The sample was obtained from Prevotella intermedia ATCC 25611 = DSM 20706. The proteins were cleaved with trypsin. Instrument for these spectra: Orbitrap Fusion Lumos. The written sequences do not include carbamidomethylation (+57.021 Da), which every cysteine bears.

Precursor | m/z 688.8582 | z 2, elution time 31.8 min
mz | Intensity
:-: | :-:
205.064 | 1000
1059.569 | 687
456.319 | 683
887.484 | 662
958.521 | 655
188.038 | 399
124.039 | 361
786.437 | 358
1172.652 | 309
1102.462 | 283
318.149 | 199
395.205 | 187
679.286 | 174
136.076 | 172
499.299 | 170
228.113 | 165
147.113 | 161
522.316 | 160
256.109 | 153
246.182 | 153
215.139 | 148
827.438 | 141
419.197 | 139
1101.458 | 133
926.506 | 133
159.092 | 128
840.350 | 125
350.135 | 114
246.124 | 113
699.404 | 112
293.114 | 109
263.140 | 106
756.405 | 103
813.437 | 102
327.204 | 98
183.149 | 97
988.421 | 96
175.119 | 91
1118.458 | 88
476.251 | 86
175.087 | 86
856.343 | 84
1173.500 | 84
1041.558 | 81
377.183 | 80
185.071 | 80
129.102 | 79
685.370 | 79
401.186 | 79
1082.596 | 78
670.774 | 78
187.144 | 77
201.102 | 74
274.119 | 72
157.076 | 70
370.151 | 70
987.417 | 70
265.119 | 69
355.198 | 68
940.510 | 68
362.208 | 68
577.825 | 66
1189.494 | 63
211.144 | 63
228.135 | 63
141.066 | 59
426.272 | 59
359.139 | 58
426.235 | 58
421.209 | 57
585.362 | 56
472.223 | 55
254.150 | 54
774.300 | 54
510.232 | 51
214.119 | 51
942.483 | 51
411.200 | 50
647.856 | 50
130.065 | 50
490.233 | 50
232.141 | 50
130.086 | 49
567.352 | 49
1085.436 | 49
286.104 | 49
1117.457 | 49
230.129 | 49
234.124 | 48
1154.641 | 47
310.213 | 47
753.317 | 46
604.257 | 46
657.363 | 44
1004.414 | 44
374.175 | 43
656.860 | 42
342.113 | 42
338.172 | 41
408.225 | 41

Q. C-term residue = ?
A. Lysine, written K.

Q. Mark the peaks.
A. 129.102 y1-H2O; 130.086 y1-NH3; 141.066 b2-CH4SO; 147.113 y1; 183.149 int(PI-CO); 187.144 int(LT-CO); 205.064 b2; 211.144 int(PI); 215.139 int(LT); 246.182 y2; 254.150 b3-CH4SO; 310.213 int(PIV); 318.149 b3; 355.198 b4-CH4SO; 401.186 b4-H2O; 419.197 b4; 426.235 b5-CH4SO; 456.319 y4; 472.223 b5-H2O; 490.233 b5; 567.352 y5-H2O; 577.825 y11-H2O++; 585.362 y5; 656.860 prec-CH4SO++; 657.363 prec-CH4SO++ 13C; 699.404 y6; 786.437 y7; 887.484 y8; 940.510 y9-H2O; 958.521 y9; 1041.558 y10-H2O; 1059.569 y10; 1154.641 y11-H2O; 1172.652 y11

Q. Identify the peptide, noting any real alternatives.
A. GM[+15.9949]LTATSNEPIVK
Posterior probability: 99%

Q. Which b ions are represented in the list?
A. b2, b3, b4 and b5.

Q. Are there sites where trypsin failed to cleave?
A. Zero.

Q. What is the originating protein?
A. Sialate O-acetylesterase domain-containing protein (D2S45_02190, A0A3R8HQR4), residues 268 to 280; number of other genes with the same peptide: 11.